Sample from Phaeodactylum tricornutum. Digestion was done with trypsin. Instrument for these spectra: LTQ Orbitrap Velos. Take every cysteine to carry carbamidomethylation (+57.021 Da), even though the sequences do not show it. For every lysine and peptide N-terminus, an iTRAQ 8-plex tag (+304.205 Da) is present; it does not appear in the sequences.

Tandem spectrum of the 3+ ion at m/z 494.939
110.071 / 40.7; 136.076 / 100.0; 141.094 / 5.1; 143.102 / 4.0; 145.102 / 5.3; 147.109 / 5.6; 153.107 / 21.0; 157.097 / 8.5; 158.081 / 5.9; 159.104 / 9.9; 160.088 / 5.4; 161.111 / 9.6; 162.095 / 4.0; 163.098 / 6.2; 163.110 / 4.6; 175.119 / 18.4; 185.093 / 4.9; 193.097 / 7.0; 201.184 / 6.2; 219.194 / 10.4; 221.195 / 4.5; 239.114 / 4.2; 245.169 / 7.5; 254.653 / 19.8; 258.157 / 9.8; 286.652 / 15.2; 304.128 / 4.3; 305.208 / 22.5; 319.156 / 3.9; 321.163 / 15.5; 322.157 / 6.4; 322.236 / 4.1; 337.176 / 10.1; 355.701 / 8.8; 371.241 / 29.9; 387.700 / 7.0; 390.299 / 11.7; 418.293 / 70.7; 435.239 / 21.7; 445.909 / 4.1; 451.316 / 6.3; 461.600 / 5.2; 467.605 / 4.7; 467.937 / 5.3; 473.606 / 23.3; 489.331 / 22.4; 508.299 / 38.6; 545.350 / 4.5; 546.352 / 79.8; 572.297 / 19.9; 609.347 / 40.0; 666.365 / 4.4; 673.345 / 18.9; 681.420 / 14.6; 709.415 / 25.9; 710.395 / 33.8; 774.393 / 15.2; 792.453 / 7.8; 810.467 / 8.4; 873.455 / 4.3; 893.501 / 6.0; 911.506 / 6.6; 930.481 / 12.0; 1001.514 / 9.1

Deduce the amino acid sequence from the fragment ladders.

Converting the precursor at m/z 494.939 (3+) to neutral mass gives 1481.795 Da.

y series read C-terminus first; origin at water plus a proton (19.018):
y1 175.119: +156.101 = R
y2 322.157: +147.038 = M(+15.99)
y3 435.239: +113.082 = L/I
y4 572.297: +137.058 = H
y5 673.345: +101.048 = T
y6 774.393: +101.048 = T
Remaining mass between the last y ion and MH+: 708.41 = a gap that this step does not resolve

Series: b; read from: N-terminus; start: a proton (1.007):
b1 418.293: +417.286 = L/I with the terminal +304.21
b2 489.331: +71.038 = A
b3 546.352: +57.021 = G
b4 709.415: +163.063 = Y
b5 810.467: +101.052 = T
b6 911.506: +101.039 = T

Sequence matched: IAGYTTHLM(+15.99)R (theoretical mass 1481.797 Da). The masses do not tell L from I, so that choice is not read from the ladders.

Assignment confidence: high, 99%
Fragment ions:
mz,ion
110.071,Imm-H
136.076,Imm-Y
175.119,y1
239.114,internal TH
254.653,y4-CH4SO(2+)
258.157,y2-CH4SO
286.652,y4(2+)
322.157,y2
337.176,y5(2+)
355.701,y6-CH4SO(2+)
371.241,y3-CH4SO
387.700,y6(2+)
390.299,a1
418.293,b1
435.239,y3
473.606,prec-CH4SO(3+)
489.331,b2
508.299,y4-CH4SO
546.352,b3
572.297,y4
609.347,y5-CH4SO
673.345,y5
681.420,a4
709.415,b4
710.395,y6-CH4SO
774.393,y6
792.453,b5-H2O
810.467,b5
873.455,y7-CH4SO
893.501,b6-H2O
911.506,b6
930.481,y8-CH4SO
1001.514,y9-CH4SO